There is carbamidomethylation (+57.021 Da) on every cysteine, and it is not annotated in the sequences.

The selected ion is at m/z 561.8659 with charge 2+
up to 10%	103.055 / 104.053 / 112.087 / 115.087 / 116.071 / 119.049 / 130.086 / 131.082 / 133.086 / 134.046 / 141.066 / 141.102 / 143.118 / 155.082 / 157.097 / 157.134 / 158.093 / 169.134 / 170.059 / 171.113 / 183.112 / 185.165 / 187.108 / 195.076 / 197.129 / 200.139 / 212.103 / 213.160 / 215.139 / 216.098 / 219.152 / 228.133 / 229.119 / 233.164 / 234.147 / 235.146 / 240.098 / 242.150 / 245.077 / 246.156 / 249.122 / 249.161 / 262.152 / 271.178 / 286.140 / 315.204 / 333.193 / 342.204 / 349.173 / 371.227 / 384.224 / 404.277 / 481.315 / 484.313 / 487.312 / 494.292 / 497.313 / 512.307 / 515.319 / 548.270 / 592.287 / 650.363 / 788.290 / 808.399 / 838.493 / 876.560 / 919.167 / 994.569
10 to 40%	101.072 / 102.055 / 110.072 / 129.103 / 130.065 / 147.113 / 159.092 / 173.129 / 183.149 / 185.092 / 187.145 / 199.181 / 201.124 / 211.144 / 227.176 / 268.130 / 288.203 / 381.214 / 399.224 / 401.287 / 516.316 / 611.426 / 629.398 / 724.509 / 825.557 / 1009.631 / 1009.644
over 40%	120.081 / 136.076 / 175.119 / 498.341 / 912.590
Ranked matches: {"LPSTLIPLLR": "firm"}
Molecular formula: C53H95N13O13
Precursor mass error: +0.0 ppm
Share of listed intensity explained: 40%
Bond coverage: 9 of 9
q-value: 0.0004
Protein match: non-specific serine/threonine protein kinase (Tb11.01.0930, Q384A9)
Species: Trypanosoma brucei
Order not shown by the fragments: none
Explained peaks:
ion	m/z
y8	912.590
y4	498.341
y1	175.119
y7	825.557
y5	611.426
y9	1009.644
y3	401.287
y6	724.509
a2	183.149
b4	399.224
b2	211.144
b4-H2O	381.214
y2	288.203
int PST-H2O	268.130
int PST	286.140
a5	484.313
y1-NH3	158.093
a4	371.227
y2-NH3	271.178
b5	512.307
imm R-NH3	112.087
y7-H2O(2+)	404.277
y4-NH3	481.315

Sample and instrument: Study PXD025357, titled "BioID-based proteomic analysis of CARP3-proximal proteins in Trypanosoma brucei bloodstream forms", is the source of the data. The sample material stems from Trypanosoma brucei. Recorded for this sample: material: cells; time: bloodstream form. Proteins were proteolysed with trypsin. Instrument | Q Exactive. These are deconvoluted peaks, so an ion of higher charge, the precursor included, can appear at its 1+ m/z.